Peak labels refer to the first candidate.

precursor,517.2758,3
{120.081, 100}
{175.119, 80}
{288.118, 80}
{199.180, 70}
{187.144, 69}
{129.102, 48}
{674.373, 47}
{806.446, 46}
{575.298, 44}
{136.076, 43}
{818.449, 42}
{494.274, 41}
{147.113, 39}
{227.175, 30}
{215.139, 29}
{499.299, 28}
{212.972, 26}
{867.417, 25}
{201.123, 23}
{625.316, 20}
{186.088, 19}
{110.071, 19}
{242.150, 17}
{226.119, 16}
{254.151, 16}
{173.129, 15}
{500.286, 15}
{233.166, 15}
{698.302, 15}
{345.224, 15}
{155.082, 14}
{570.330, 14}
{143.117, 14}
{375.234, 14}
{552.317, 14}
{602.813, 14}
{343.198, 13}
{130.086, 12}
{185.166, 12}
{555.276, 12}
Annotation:
136.076  Imm-Y
175.119  y1
242.150  b2
494.274  y4
552.317  b5-H2O
570.330  b5
625.316  y5
867.417  y8
Potential peptides: {"QLISQIGNAMGYVR": 0.90}
Error: -1.7 ppm
Bonds covered: 6 of 13
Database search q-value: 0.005
Order taken from the database: Q1-L2, I3-Q5, G7-A9, G11-V13

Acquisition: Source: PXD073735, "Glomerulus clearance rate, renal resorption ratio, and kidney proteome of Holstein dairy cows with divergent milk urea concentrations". Source organism: Bos taurus. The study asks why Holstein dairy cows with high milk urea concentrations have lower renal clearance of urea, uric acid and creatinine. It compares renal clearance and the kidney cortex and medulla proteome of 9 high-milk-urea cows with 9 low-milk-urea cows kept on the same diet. Kidney cortex and medulla powder was lysed, separated by SDS-PAGE, and each lane cut into 10 slices for in-gel trypsin digestion. Peptides were run on EASY-nLC 1200 C18 nanoLC with a Q Exactive HF Orbitrap; slice data merged per animal. Recorded for this sample: strain: German Holstein; material: kidney cortex and medulla; medium: total mixed ration, 15% crude protein. Proteolytic enzyme: trypsin. Spectra were acquired on Q Exactive HF.